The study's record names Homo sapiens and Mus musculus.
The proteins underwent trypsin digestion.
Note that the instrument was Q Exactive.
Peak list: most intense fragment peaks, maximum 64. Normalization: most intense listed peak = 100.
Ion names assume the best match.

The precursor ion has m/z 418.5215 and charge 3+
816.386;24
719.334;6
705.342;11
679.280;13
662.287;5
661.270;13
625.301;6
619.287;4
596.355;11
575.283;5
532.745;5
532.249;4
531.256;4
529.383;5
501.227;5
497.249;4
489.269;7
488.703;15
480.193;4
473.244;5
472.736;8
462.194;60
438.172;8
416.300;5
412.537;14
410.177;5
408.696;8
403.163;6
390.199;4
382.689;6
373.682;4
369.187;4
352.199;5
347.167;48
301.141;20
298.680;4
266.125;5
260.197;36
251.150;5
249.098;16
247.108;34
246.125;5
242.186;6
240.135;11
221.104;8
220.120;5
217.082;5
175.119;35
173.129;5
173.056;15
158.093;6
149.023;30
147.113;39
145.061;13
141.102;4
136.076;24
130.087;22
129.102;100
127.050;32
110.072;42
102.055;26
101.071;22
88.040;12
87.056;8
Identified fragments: {"175.119": "y1", "347.167": "y3", "462.194": "y4", "575.283": "y5", "719.334": "y7", "816.386": "y8", "408.696": "y8++", "173.056": "b2", "438.172": "b4", "679.280": "b7", "158.093": "y1-NH3", "532.249": "y10-H2O++", "532.745": "y10-NH3++", "661.270": "b7-H2O", "145.061": "a2", "410.177": "a4", "88.040": "imm(D)", "101.071": "imm(Q)", "110.072": "imm(H)"}
Suggested sequence: GDQHPGSIDGDR
How sure: 99%
Formula: C49H76N18O21; Theoretical neutral mass: 1252.5432 Da; Bonds covered: 7 of 11; Protein match: Non-receptor tyrosine-protein kinase TNK1 (TNK1, Q13470); Position in protein: 462-473